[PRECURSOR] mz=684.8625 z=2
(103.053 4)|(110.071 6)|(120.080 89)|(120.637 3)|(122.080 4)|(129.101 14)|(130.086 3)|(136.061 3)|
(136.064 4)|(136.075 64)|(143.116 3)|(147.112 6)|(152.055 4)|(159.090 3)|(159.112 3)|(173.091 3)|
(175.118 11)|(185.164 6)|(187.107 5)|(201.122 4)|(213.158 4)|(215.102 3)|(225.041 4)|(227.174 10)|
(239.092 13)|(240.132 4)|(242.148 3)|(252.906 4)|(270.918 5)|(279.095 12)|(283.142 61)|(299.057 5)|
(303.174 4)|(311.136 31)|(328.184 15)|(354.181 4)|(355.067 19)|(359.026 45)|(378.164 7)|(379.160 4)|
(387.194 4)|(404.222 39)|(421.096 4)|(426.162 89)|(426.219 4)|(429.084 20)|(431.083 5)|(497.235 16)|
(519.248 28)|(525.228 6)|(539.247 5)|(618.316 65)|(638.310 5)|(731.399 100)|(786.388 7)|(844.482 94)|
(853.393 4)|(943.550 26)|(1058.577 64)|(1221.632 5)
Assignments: 120.080: imm(F); 136.075: imm(Y); 173.091: int TA; 175.118: y1+; 185.164: int VL-CO; 187.107: int DV-CO; 213.158: int VL; 215.102: int DV; 227.174: int LI; 279.095: int YD; 283.142: a2+; 303.174: y3+; 311.136: b2+; 328.184: int DVL; 378.164: int YDV; 387.194: y4-NH3+; 404.222: y4+; 426.162: b3+; 497.235: a4+; 519.248: y5+; 525.228: b4+; 618.316: y6+; 638.310: b5+; 731.399: y7+; 844.482: y8+; 943.550: y9+; 1058.577: y10+; 1221.632: y11+
Proposed sequence: FYDVLIVDTAGR - high
Formula: C63H97N15O19 | Calculated monoisotopic mass: 1367.7085 Da | Mass error: +1.4 ppm | Explained intensity: 79% | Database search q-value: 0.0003 | Neutral mass: 1367.710 Da | Residues whose order the peaks leave open: A10-G11

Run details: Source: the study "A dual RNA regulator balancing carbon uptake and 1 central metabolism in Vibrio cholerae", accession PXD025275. The specimen is from Vibrio cholerae O1 biovar El Tor str. N16961. Sample conditions: material: cell lysate immunoprecipitate; genotype: wild type with empty vector control; treatment: anti-FLAG pull-down; medium: LB; time: mid-log phase. Digestion: trypsin. Tandem mass spectra were obtained on Q Exactive Plus by means of HCD fragmentation.